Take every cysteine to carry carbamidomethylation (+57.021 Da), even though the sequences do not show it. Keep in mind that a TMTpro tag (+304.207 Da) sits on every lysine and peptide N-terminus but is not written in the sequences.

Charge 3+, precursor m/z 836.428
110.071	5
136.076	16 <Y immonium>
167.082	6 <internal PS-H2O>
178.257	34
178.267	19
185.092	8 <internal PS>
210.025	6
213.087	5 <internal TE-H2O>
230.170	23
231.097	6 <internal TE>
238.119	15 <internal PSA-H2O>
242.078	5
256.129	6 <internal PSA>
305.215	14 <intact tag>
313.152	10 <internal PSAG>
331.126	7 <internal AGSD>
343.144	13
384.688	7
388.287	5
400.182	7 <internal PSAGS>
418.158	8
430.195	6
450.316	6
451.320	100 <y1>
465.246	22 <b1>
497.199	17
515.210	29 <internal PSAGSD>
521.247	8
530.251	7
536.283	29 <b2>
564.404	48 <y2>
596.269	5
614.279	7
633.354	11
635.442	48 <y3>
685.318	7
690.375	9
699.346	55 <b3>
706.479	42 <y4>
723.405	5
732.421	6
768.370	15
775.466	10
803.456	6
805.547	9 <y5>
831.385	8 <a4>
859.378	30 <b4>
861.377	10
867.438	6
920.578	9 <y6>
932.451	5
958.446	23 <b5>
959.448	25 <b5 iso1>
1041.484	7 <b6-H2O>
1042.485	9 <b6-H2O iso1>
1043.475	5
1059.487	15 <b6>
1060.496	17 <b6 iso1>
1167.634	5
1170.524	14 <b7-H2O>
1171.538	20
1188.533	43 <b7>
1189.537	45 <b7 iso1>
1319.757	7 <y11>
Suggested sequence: CAYCVTEPSAGSDVAAIK
Est. probability: 0.99
Formula: C95[13C]14H177N23[15N]4O35S2
Calculated mass: 2506.2693 Da
Cleavages seen: 13 of 17
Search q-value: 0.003
Protein: Medium-chain specific acyl-CoA dehydrogenase, mitochondrial (Acadm, P45952)
Residues: 156-173
Protein's organism: Mus musculus

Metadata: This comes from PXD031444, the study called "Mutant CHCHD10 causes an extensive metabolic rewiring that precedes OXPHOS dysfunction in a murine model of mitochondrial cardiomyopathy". In terms of species, the sample is from Mus musculus. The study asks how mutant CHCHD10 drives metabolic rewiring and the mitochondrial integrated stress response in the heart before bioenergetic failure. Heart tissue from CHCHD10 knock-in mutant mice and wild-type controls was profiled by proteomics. The sample: material: heart. Proteins were digested with trypsin. MS instrument: Orbitrap Fusion Lumos | fragmentation: HCD.